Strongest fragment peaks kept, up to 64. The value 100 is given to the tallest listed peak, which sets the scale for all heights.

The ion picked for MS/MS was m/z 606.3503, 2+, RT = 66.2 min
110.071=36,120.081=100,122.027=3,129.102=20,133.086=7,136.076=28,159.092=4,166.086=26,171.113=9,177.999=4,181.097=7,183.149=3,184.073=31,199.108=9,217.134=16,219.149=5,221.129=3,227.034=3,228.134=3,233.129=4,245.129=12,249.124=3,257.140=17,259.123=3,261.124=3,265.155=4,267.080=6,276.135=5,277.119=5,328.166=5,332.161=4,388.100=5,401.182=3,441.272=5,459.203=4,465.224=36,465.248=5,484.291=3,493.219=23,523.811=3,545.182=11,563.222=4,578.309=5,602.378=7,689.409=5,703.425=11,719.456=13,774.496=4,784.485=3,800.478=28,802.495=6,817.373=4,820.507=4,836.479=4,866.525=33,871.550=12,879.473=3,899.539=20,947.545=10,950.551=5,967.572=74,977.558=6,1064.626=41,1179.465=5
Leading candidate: FPTFLRGKVF (prob. 0.99)
Modifications: none
Elemental formula: C61H90N14O12
Theoretical neutral mass: 1210.6863 Da
Precursor mass error: -0.2 ppm
Share of listed intensity explained: 48%
Bonds covered: 6 of 9
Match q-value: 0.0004
Protein match: Dedicator of cytokinesis protein 1 (DOCK1, Q14185)
Species: Homo sapiens
Neutral mass: 1210.686 Da
Peak identities:
imm(F)	120.081
y8	967.572
y9	1064.626
y7	866.525
y1	166.086
a2	217.134
y6	719.456
b2	245.129
b8	947.545
PT internal	199.108
PT-CO internal	171.113
PT-H2O internal	181.097
y8-NH3	950.551
b3-H2O	328.166
y2	265.155
TF internal	249.124
b9^2	523.811
y8^2	484.291
TF-CO internal	221.129

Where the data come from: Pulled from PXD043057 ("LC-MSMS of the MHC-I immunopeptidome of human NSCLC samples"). In terms of species, the sample is from Homo sapiens. Experimental condition: material: lung tumor tissue; clinical group: non-small cell lung carcinoma; extract: MHC class I immunoprecipitation (W6/32), eluted peptides. Enzyme field: none; sample not digested. The spectra were recorded on orbitrap.